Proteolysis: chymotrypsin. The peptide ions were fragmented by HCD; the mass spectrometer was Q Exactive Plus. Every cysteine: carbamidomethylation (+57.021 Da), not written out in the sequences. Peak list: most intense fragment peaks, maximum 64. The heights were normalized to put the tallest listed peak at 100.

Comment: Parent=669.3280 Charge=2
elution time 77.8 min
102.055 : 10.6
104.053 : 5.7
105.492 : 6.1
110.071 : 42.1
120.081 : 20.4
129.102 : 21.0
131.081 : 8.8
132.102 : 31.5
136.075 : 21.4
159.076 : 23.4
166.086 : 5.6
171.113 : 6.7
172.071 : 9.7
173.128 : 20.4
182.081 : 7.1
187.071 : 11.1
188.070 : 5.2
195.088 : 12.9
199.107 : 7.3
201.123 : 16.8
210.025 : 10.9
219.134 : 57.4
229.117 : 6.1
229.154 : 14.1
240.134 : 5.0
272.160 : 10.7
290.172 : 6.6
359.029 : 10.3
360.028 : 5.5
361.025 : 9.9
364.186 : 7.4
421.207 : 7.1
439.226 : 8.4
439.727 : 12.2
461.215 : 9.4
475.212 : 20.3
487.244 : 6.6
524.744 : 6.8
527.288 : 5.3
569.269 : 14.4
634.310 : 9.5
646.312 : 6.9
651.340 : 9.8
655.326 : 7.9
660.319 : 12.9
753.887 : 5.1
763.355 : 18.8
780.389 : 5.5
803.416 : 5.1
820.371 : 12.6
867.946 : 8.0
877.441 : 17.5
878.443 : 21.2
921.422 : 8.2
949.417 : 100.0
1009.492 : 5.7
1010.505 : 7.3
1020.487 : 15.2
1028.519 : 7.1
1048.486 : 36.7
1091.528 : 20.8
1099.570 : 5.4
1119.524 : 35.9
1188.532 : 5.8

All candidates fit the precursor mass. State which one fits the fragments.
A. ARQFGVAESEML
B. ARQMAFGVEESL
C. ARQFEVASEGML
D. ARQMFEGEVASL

ARQMFEGEVASL (D).

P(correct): 99%
What each peak is: y1 (132.102); y2 (219.134); y3 (290.172); b4 (487.244); b5 (634.310); b6 (763.355); b7 (820.371); b8 (949.417); b8++ (475.212); b9 (1048.486); b9++ (524.744); b10 (1119.524); y2-H2O (201.123); y3-H2O (272.160); a8 (921.422); a9 (1020.487); a10 (1091.528); p-H2O++ (660.319); AS-CO internal (131.081); AS internal (159.076); VA internal (171.113); EG internal (187.071); EV internal (229.117); Imm-E (102.055); Imm-M (104.053); Imm-F (120.081)